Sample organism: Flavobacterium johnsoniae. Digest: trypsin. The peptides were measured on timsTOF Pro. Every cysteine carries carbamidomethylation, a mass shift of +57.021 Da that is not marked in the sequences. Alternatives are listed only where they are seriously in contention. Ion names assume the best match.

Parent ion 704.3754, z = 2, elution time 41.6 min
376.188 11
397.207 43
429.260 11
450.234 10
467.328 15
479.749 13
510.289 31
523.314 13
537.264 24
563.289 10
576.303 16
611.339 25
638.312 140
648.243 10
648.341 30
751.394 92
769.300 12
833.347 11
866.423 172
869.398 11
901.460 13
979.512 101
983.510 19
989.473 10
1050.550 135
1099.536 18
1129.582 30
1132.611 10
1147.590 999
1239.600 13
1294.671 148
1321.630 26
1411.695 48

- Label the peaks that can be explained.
  y4: 450.234
y5: 537.264
y6: 638.312
y7: 751.394
y8: 866.423
y9: 979.512
y10: 1050.550
y11: 1147.590
y12: 1294.671
b11: 1132.611
y11-H2O: 1129.582
int. PAID: 397.207
int. PAIDLT: 611.339

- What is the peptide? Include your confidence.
  IFPAIDLTSSSTR
Probability: 99%